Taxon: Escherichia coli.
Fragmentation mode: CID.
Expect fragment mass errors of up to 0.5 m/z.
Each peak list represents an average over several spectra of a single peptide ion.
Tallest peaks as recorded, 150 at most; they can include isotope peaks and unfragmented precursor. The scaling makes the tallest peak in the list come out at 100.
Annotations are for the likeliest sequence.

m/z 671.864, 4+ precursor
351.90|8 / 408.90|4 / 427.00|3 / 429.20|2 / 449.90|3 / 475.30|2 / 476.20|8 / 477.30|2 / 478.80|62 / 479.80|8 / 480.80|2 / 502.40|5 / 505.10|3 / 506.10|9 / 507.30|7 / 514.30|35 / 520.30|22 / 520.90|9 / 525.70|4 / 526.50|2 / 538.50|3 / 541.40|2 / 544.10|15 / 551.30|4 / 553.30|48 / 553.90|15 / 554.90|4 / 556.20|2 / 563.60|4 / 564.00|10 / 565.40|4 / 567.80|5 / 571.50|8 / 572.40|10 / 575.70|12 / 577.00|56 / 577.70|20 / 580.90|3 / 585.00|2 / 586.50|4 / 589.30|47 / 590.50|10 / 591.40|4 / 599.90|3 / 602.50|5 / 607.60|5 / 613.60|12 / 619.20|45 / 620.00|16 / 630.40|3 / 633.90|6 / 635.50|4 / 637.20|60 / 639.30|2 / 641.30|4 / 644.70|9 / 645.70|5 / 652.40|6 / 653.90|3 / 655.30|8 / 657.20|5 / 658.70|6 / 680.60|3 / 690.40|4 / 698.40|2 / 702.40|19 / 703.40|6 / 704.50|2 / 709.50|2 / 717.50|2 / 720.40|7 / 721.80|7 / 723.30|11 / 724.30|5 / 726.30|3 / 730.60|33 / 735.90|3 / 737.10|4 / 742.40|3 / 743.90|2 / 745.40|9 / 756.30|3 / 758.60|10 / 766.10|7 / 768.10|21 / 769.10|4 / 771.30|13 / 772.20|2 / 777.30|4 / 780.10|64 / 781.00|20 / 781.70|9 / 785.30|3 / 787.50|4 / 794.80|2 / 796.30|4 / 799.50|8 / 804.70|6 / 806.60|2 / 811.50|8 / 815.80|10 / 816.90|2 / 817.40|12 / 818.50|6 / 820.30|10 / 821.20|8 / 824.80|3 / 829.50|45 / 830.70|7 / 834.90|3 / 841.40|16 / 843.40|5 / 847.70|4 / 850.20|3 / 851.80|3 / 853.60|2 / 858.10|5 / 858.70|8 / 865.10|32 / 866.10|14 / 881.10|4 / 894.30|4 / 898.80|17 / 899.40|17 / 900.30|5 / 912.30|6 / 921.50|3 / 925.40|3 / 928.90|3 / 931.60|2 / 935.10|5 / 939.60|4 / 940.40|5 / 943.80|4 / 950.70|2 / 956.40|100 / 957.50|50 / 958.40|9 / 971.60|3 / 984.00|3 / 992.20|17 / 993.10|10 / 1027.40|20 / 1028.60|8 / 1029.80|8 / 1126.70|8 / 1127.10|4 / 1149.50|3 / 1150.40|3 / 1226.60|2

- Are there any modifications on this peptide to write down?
  Yes. The peptide carries the following: oxidation on M11.

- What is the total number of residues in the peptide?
  Number of residues: 25.

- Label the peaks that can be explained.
  745.40 (y6); 956.40 (y8 +PN); 478.80 (y8^2+); 1027.40 (y9 +A); 514.30 (y9^2+); 1126.70 (y10 +V); 564.00 (y10^2+); 768.10 (y14^2+); 899.40 (y16^2+ +DM[Oxidation]); 992.20 (y18^2+ +DA); 476.20 (b5); 589.30 (b6 +L); 702.40 (b7 +I); 817.40 (b8 +D); 1150.40 (b11 +ADM[Oxidation]); 575.70 (b11^2+); 730.60 (b14^2+ +PVI); 780.10 (b15^2+ +V); 829.50 (b16^2+ +V); 865.10 (b17^2+ +A); 841.40 (y15^2+ or y7-H2O); 477.30 (b5 isotope); 703.40 (b7 isotope); 818.50 (b8 isotope); 957.50 (y8 isotope); 1028.60 (y9 isotope)

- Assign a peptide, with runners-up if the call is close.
  HGPLALIDADM[Oxidation]PVIVVAPNNELLEK, 0.99

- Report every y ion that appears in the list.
  y6, y8, y9, y10, y14, y16 and y18.